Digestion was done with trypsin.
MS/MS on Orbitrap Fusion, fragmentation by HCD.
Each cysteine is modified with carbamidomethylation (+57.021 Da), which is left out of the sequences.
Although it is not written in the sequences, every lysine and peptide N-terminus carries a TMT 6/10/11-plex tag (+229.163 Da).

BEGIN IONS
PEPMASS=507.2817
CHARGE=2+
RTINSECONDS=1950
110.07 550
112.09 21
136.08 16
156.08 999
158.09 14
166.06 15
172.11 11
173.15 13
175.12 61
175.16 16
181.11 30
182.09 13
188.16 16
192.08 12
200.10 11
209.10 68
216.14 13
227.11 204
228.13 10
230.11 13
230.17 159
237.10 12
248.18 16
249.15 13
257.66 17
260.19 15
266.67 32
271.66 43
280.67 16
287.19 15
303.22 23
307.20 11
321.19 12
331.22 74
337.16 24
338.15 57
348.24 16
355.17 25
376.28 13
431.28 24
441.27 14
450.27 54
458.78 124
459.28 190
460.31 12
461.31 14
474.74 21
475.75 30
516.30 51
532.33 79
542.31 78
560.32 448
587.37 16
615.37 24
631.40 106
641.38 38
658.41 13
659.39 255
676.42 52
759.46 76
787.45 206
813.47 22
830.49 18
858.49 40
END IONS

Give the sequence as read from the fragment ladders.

Neutral precursor mass: 1012.549 Da, from m/z 507.2817 at charge 2+.

The y-ion series, read from the C-terminus, with a start of 19.018 (water plus a proton):
y1 156.08: +137.06 = H
y2 227.11: +71.03 = A
y3 355.17: +128.06 = Q
The last y ion falls 658.39 short of MH+, which corresponds to a gap (residues unknown)

b ladder, starting at 1.007 for a proton, read from the N-terminus:
b1 331.22: +330.21 = T with the terminal +229.16
b2 459.28: +128.06 = Q
b3 560.32: +101.04 = T
b4 659.39: +99.07 = V
b5 787.45: +128.06 = Q
b6 858.49: +71.04 = A
MH+ less water exceeds the last b ion by 137.06, corresponding to H

The matched peptide reads TQTVQAH and has a calculated mass of 1012.550 Da.

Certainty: 0.99
Matched peaks: H immonium at 110.07, y1 at 156.08, QA-28 internal at 172.11, QA internal at 200.10, y2-18 at 209.10, y2 at 227.11, VQ internal at 228.13, QT internal at 230.11, cleaved tag at 230.17, a1 at 303.22, b1 at 331.22, y3-18 at 337.16, y3-17 at 338.15, y3 at 355.17, a2 at 431.28, b2-18 at 441.27, b2 at 459.28, a3 at 532.33, b3-18 at 542.31, b3 at 560.32, a4 at 631.40, b4-18 at 641.38, b4 at 659.39, a5 at 759.46, b5 at 787.45, a6 at 830.49, b6 at 858.49